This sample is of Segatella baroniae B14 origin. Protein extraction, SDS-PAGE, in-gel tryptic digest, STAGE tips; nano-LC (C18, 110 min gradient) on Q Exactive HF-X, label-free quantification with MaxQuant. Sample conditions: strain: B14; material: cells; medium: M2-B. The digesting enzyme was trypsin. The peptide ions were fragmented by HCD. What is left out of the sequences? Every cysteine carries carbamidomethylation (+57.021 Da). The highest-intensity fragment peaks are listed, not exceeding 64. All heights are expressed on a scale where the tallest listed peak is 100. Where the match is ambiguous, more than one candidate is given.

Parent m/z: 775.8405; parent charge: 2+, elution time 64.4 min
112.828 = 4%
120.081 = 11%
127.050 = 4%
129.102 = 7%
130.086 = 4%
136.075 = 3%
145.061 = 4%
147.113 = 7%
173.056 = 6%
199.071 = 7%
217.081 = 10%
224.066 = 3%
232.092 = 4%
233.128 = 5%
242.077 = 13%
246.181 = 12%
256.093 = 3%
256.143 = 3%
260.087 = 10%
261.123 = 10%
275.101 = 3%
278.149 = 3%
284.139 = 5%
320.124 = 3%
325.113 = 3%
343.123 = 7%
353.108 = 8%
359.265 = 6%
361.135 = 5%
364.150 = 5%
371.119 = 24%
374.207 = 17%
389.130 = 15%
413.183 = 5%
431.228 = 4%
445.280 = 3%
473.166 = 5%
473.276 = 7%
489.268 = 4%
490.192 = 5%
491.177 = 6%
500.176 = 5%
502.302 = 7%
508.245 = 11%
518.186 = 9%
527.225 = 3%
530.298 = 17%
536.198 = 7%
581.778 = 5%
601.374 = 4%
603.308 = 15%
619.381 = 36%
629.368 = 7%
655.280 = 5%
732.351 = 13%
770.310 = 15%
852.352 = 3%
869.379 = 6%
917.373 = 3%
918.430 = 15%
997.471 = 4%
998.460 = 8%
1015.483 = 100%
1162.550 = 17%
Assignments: 147.11 y1 +K, 246.18 y2 +V, 489.27 y4 +QD, 603.31 y5 +N, 732.35 y6 +E, 918.43 y7 +W, 1015.48 y8 +P, 508.25 y8^2, 1162.55 y9 +F, 581.78 y9^2, 173.06 b2 +N(deam)G, 260.09 b3 +S, 389.13 b4 +E, 536.20 b5 +F, 129.10 y1-H2O, 130.09 y1-NH3, 997.47 y8-H2O, 998.46 y8-NH3, 242.08 b3-H2O, 371.12 b4-H2O, 518.19 b5-H2O, 145.06 a2, 232.09 a3, 361.14 a4, 199.07 internal SE-H2O, 217.08 internal SE, 256.14 internal PW-CO, 284.14 internal PW, 364.15 internal SEF, 413.18 internal PWE, 527.23 internal PWEN, 655.28 internal PWENQ, 770.31 internal PWENQD, 120.08 immonium F
Call: N(deam)GSEFPWENQDVK (0.99)
Calculated mass: 1549.6685 Da | Precursor mass error: -1.3 ppm | Explained intensity: 66% | Backbone bonds with an ion: 10 of 12 | From protein: GldK (gldK, D8DU43) | Residues: 335-347 | Protein's organism: Segatella baroniae | Precursor neutral mass: 1549.666 Da | Residues the ladder does not order: N1-G2, Q10-D11